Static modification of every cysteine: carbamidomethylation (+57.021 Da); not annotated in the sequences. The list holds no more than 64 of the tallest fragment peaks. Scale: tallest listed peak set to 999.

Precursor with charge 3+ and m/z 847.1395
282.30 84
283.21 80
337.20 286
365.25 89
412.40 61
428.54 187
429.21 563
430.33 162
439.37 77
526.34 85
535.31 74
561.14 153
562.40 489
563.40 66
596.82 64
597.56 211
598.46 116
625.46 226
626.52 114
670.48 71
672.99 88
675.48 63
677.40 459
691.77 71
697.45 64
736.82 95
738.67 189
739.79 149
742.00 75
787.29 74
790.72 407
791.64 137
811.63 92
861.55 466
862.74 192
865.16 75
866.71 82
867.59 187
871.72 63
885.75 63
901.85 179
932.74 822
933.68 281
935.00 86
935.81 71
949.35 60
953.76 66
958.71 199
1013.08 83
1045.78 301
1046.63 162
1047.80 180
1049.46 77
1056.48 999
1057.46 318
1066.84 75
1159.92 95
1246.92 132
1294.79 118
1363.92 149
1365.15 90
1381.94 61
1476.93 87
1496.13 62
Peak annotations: 562.40 [y5]; 677.40 [y6 +D]; 790.72 [y7 +I]; 861.55 [y8 +A]; 932.74 [y9 +A]; 1045.78 [y10 +L]; 672.99 [y13 2+ +VSI]; 901.85 [y17 2+]; 1056.48 [y20 2+ +PVL]; 282.30 [b3 +[-17.0265]-QGL]; 429.21 [b4 +M[+15.9949]]; 526.34 [b5 +P]; 625.46 [b6 +V]; 738.67 [b7 +L]; 867.59 [b8 +E]; 1294.79 [b12]; 1381.94 [b13 +S]; 691.77 [b13 2+]; 949.35 [y18-H2O 2+]; 412.40 [b4-NH3]; 1363.92 [b13-H2O]; 1476.93 [b14-H2O]; 866.71 [b17-H2O 2+]; 430.33 [b4 iso1]; 563.40 [y5 iso1]; 626.52 [b6 iso1]; 791.64 [y7 iso1]; 862.74 [y8 iso1]; 933.68 [y9 iso1]; 1046.63 [y10 iso1]
Suggested sequence: [-17.0265]-QGLM[+15.9949]PVLESLKVSILAAIDEASKK
Posterior probability: 0.99
Lower-ranked matches: n/a
Theoretical neutral mass: 2538.3979 Da | Intensity explained: 66% | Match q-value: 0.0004 | From protein: Apolipoprotein A1 (APOA1, A0AC11CS51) | Location: 223-246 | Protein's organism: Ovis aries | Stretches of unproven order: Q1-L3, S9-K11, E20-K24

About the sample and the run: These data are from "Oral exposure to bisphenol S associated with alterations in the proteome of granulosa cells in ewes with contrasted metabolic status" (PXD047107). Source species: Ovis aries. Granulosa cells lysed in SDS buffer; 50 µg protein run on SDS-PAGE, cut into 4 strips, in-gel reduced, alkylated, trypsin digested, C18 cleaned; nanoLC (C18, 90 min gradient) on LTQ Orbitrap Velos Pro, positive DDA top-20 CID. Conditions of this sample: strain: Ile-de-France; material: granulosa cells from preovulatory follicles; fraction: gel band 3. Digestion enzyme: trypsin. Spectra were acquired on LTQ Orbitrap Velos. Expect fragment mass errors of up to 0.5 m/z.